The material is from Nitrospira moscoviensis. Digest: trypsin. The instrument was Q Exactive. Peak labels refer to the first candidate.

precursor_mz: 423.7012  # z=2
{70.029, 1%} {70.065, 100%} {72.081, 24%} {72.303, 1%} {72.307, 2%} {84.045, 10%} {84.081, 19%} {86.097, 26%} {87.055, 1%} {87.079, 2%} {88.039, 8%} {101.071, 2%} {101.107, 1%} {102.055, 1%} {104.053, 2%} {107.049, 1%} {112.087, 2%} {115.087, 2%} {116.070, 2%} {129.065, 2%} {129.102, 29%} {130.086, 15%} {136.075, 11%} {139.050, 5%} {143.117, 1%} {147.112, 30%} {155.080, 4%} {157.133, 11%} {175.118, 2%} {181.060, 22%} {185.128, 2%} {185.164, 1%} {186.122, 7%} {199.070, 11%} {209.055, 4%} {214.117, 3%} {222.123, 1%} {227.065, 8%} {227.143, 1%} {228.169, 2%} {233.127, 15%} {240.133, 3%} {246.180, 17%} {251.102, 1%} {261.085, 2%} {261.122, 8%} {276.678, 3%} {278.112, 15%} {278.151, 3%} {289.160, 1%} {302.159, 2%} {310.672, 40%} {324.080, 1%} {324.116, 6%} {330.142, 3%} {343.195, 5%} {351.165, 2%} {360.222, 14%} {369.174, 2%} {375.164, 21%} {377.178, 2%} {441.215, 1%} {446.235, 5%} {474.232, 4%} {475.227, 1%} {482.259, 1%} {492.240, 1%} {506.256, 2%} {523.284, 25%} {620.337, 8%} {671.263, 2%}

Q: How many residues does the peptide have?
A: 7 residues.

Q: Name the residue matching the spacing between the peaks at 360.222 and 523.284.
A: The match is tyrosine (Y): gap 163.062, residue mass 163.063.

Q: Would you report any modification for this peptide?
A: Yes: cyclisation to pyroglutamate on the N-terminus.

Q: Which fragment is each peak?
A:
ion	m/z
Imm-P	70.065
Imm-V	72.081
a1	84.045
Imm-K-NH3	84.081
Imm-N	87.055
Imm-D	88.039
Imm-Q	101.071
Imm-K	101.107
y1-H2O	129.102
y1-NH3	130.086
Imm-Y	136.075
y1	147.112
int. NV-CO	186.122
a2	199.070
b2-H2O	209.055
int. NV	214.117
b2	227.065
y2-H2O	228.169
int. PY-CO	233.127
y2	246.180
int. PY	261.122
int. YN	278.112
y5-NH3^2	302.159
y5^2	310.672
b3	324.116
y3-NH3	343.195
y3	360.222
int. PYN	375.164
int. YNV	377.178
int. PYNV	474.232
y4-NH3	506.256
y4	523.284
y5	620.337

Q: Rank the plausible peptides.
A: [Gln->pyro-Glu]-QDPYNVK, probability 99%

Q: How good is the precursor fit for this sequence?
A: The calculated m/z is 423.7032, so the error is -4.8 ppm.

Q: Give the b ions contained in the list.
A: b2 and b3.

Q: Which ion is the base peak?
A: For m/z 70.065, the assignment is Imm-P: the immonium ion of proline.

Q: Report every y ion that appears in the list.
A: y1, y2, y3, y4 and y5.